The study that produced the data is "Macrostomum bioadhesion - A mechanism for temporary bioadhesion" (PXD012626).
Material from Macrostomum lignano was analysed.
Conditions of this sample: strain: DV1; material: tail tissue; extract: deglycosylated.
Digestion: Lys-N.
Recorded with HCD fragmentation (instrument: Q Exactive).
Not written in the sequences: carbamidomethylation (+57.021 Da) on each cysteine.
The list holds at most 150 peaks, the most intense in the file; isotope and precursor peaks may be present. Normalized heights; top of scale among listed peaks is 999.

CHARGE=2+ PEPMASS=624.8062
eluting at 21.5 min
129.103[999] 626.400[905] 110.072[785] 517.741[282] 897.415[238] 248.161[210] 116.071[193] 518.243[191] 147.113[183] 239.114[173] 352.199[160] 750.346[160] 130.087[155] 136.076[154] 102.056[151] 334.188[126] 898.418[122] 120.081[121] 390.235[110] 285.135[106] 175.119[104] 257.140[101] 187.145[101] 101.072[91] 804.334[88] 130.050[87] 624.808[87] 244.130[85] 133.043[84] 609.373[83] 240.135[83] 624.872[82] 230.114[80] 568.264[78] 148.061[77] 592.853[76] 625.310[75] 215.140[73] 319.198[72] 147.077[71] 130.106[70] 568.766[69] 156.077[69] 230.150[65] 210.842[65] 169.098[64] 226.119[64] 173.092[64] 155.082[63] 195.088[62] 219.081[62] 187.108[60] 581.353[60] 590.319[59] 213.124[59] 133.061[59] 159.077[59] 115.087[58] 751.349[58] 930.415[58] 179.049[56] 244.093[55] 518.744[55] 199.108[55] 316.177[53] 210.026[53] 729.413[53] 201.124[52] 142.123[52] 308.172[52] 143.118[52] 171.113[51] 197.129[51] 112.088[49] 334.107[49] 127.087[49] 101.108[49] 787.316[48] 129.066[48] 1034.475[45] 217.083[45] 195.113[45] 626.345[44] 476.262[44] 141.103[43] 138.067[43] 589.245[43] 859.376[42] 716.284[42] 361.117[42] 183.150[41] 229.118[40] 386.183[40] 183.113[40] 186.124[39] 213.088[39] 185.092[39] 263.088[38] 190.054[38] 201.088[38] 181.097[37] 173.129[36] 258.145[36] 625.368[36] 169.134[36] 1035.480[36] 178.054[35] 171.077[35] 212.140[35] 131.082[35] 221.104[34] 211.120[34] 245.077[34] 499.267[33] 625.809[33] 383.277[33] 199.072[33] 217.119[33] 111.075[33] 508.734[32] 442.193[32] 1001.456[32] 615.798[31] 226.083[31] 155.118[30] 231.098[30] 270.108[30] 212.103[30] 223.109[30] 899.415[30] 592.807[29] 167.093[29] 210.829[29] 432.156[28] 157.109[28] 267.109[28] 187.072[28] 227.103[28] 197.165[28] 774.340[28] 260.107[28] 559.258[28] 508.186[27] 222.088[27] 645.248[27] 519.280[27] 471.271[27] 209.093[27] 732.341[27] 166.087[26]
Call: ITHFCAEAATK
Match confidence: 99%
Competing matches: none
PTMs: only the fixed ones | Monoisotopic mass: 1247.5969 Da | Bond coverage: 10 of 10 | Specificity: one end was not made by the enzyme | Stretches of unproven order: none
Assigned peaks:
101.108: imm(K)
102.056: imm(E)
110.072: imm(H)
111.075: imm(H) iso1
120.081: imm(F)
129.103: y1-H2O
130.087: y1-NH3
130.106: y1-H2O iso1
133.043: imm(C(cam))
147.113: y1
187.145: a2
197.129: b2-H2O
215.140: b2
226.119: internal AAT-H2O
230.150: y2-H2O
244.130: internal AAT
248.161: y2
319.198: y3
334.188: b3-H2O
352.199: b3
361.117: internal CAE
386.183: internal THF
390.235: y4
432.156: internal CAEA
471.271: a4
499.267: b4
508.186: internal FCAE
508.734: y9-H2O²⁺
517.741: y9²⁺
518.243: y9²⁺ iso1
518.744: y9²⁺ iso2
519.280: y5
559.258: y10-H2O²⁺
568.264: y10²⁺
568.766: y10²⁺ iso1
590.319: y6
615.798: prec-H2O²⁺
624.808: prec²⁺
625.310: prec²⁺ iso1
625.809: prec²⁺ iso2
732.341: y7-H2O
750.346: y7
751.349: y7 iso1
859.376: b7
897.415: y8
898.418: y8 iso1
899.415: y8 iso2
930.415: b8
1001.456: b9
1034.475: y9
1035.480: y9 iso1